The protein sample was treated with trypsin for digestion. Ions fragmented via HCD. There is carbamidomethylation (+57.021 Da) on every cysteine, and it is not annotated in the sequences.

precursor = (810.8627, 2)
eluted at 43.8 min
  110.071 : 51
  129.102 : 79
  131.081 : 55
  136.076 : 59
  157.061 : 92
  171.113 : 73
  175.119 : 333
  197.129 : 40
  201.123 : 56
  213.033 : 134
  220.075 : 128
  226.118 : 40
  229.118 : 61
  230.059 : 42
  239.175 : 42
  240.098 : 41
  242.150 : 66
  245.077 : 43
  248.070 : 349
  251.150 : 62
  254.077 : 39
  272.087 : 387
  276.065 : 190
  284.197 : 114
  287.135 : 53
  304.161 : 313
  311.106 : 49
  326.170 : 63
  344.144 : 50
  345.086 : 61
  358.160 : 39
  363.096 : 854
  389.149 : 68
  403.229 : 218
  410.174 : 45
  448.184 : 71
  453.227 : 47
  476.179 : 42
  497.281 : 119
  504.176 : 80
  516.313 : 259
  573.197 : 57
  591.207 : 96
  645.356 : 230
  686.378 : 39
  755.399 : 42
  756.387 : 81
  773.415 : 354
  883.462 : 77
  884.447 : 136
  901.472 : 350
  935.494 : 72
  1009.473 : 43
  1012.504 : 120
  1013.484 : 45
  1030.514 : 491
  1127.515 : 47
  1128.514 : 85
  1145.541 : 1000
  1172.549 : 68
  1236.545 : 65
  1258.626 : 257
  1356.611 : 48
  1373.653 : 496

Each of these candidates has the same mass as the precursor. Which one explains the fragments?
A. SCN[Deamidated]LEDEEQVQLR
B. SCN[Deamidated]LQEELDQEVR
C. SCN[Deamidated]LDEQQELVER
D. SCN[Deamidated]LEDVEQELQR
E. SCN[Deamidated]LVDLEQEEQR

C: SCN[Deamidated]LDEQQELVER. Matched b and y ions per candidate: 8 for A, 8 for B, 15 for C, 8 for D and 7 for E.

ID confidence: near certain
Interpreted peaks: y1 = 175.119, internal N[Deamidated]L-CO = 201.123, a2 = 220.075, internal N[Deamidated]L = 229.118, b2-H2O = 230.059, internal DE = 245.077, b2 = 248.070, internal CN[Deamidated] = 276.065, y2-NH3 = 287.135, y2 = 304.161, internal N[Deamidated]LD = 344.144, b3-H2O = 345.086, internal LDE = 358.160, b3 = 363.096, internal CN[Deamidated]L = 389.149, y3 = 403.229, a4 = 448.184, b4 = 476.179, internal CN[Deamidated]LD = 504.176, y4 = 516.313, b5-H2O = 573.197, b5 = 591.207, y5 = 645.356, y6-H2O = 755.399, y6-NH3 = 756.387, y6 = 773.415, y7-H2O = 883.462, y7-NH3 = 884.447, y7 = 901.472, y8-H2O = 1012.504, y8-NH3 = 1013.484, y8 = 1030.514, y9-NH3 = 1128.514, y9 = 1145.541, y10 = 1258.626, y11 = 1373.653